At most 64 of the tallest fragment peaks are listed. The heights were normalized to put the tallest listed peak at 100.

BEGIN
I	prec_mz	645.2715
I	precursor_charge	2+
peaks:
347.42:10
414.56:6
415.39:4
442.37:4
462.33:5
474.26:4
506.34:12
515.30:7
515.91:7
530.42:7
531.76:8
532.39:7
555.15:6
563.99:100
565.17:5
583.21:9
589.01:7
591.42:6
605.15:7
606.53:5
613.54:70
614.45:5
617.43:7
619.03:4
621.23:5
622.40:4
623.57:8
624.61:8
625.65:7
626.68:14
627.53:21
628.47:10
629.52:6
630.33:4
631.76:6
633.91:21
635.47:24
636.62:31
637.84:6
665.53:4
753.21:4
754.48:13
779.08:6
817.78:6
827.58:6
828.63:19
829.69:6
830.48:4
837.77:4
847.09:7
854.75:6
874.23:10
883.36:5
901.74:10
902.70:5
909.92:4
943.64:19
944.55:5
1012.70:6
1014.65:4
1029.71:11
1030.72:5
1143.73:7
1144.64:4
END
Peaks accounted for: 347.42 y3, 462.33 y4, 563.99 y9++, 591.42 y5, 636.62 p-H2O++, 754.48 y6, 828.63 b6, 829.69 b6 iso1, 901.74 y7, 902.70 y7 iso1, 943.64 b7, 944.55 b7 iso1, 1012.70 y8-NH3, 1014.65 b8, 1029.71 y8, 1030.72 y8 iso1, 1143.73 b9, 1144.64 b9 iso1
Suggested sequence: YPQM[Oxidation]YEDAEK
Probability correct: 0.99
Competing matches: none close
Calculated mass: 1288.5282 Da | Mass error: +0.2 ppm | Intensity explained: 40% | Bonds covered: 9 of 9 | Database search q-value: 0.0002 | Precursor neutral mass: 1288.528 Da | Order taken from the database: none

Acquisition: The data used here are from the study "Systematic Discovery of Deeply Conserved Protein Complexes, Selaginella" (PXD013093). The analysed material came from Selaginella moellendorffii. Sample conditions: run type: fraction series; material: green tissue; extract: native protein extract, size exclusion chromatography; fraction: SEC fraction 12. The protease here was trypsin. The instrument in this experiment was Orbitrap Fusion Lumos. Expect fragment mass errors of up to 0.5 m/z.